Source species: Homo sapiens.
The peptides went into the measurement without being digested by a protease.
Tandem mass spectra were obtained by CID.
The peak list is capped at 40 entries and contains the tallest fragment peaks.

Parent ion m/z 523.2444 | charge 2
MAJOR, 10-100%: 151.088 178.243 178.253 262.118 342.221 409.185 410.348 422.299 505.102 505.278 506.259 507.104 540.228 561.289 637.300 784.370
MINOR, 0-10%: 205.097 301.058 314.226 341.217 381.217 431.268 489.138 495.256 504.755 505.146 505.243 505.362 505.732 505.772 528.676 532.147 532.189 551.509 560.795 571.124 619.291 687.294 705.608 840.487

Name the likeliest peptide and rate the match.
1. ALSSFMFGW | 0.99

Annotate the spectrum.
y1 = 205.097 | y2 = 262.118 | y3 = 409.185 | b5 = 506.259 | y4 = 540.228 | b6-H2O = 619.291 | b6 = 637.300 | y5 = 687.294 | b7 = 784.370

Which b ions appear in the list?
b5, b6 and b7.

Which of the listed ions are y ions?
y1, y2, y3, y4 and y5.

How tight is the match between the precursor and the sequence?
The error is +0.3 ppm, given a calculated m/z of 523.2442.

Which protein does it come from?
Dolichyl pyrophosphate Glc1Man9GlcNAc2 alpha-1,3-glucosyltransferase (ALG8, Q9BVK2), residues 370 to 378.